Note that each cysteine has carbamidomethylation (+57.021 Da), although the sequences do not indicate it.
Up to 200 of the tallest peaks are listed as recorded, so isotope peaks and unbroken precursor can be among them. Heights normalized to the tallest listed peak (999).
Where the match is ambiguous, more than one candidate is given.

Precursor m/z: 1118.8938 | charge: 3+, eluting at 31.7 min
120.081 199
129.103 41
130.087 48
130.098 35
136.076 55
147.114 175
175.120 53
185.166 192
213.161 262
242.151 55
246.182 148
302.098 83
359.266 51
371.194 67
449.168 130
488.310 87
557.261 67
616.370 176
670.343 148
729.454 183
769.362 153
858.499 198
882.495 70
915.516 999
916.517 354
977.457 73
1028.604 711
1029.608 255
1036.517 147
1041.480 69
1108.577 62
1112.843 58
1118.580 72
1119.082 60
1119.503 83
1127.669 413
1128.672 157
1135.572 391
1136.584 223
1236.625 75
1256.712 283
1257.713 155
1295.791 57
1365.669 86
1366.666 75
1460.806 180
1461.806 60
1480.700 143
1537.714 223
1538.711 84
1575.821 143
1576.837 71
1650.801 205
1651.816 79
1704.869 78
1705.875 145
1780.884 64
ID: VLAAQETHEGVTEDGIEDGFEVLGEIQEIVK
Estimated probability: 0.99
Chemical formula: C146H232N36O54; Calculated mass: 3353.6515 Da; Precursor error: +2.4 ppm; Intensity explained: 89%; Bonds covered: 21 of 30; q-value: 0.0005; Measured neutral mass: 3353.660 Da; Stretches of unproven order: V1-L2, A3-G10, G19-F20
Explained peaks: y8 = 915.52; y9 = 1028.60; y10 = 1127.67; b11 = 1135.57; y8 isotope = 916.52; y11 = 1256.71; b2 = 213.16; y9 isotope = 1029.61; b15 = 1537.71; b11 isotope = 1136.58; b16 = 1650.80; imm(F) = 120.08; y7 = 858.50; a2 = 185.17; y6 = 729.45; y13 = 1460.81; y5 = 616.37; y1 = 147.11; y10 isotope = 1128.67; y11 isotope = 1257.71; b15++ = 769.36; y2 = 246.18; b10 = 1036.52; y15 isotope = 1705.88; y14 = 1575.82; b14 = 1480.70; int(EDGF) = 449.17; y4 = 488.31; b13 = 1365.67; b15 isotope = 1538.71; int(EDG) = 302.10; b16 isotope = 1651.82; y15 = 1704.87; b13 isotope = 1366.67; b12 = 1236.63; y14 isotope = 1576.84; b20-NH3++ = 1041.48; int(EIQ) = 371.19; y13 isotope = 1461.81; int(IQ) = 242.15; y3 = 359.27; y1-NH3 = 130.09; y1-H2O = 129.10

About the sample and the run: Source species: Sus scrofa domesticus. Sample conditions: strain: IPEC-J2; material: cells; genotype: overexpression of Flag-BIRC6-236aa; treatment: TGEV infection; dose: 1 MOI; time: 12 h after infection; extract: anti-Flag immunoprecipitate. The proteins were cleaved with trypsin. The instrument in this experiment was Orbitrap Fusion Lumos; ions were fragmented by HCD.